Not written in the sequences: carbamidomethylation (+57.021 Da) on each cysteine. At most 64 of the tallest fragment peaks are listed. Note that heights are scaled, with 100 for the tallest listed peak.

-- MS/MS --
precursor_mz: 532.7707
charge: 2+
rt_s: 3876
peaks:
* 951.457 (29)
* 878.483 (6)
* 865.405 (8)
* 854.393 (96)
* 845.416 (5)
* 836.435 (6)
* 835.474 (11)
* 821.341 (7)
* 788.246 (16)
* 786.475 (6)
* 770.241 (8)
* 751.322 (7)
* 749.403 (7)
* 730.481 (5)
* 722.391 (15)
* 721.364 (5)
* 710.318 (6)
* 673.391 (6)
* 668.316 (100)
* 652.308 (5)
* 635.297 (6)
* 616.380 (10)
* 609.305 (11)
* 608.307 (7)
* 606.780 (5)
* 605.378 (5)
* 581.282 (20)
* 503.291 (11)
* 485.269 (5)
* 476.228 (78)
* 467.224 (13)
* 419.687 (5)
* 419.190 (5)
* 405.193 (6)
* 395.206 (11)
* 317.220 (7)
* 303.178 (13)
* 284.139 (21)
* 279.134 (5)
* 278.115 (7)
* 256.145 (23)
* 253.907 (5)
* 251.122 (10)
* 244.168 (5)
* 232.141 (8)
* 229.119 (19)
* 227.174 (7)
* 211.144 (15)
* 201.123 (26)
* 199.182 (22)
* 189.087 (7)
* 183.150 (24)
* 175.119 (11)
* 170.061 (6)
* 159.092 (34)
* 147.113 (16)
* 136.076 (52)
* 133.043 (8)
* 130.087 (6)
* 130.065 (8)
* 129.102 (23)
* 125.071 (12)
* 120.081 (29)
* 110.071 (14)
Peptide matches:
- LPWSWYGR (99%)
Chemical formula: C53H69N13O11 | Calculated monoisotopic mass: 1063.5240 Da | Mass error: +2.7 ppm | Intensity explained: 54% | Backbone bonds with an ion: 7 of 7 | Organism: Mus musculus | Neutral mass: 1063.527 Da | Termini: one end was not made by the enzyme | Stretches of unproven order: none
Identified fragments: 668.316 y5, 854.393 y6, 476.228 y7++, 136.076 immonium Y, 159.092 immonium W, 951.457 y7, 183.150 a2, 256.145 int PW-CO, 284.139 int PW, 581.282 y4, 211.144 b2, 467.224 y7-H2O++, 175.119 y1, 395.206 y3, 232.141 y2, 419.190 y6-NH3++

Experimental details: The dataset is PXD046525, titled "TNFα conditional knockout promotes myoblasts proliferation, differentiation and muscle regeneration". Biological source: Mus musculus. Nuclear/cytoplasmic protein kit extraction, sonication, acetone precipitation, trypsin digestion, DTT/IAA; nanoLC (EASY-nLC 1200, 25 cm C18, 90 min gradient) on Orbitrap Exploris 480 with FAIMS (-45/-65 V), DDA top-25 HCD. The sample: material: primary myoblasts; genotype: floxed control (Tnf flox); time: 2 days differentiation; extract: cytoplasmic protein fraction. Protease used: trypsin. How were the spectra acquired? On Orbitrap Exploris 480, using HCD.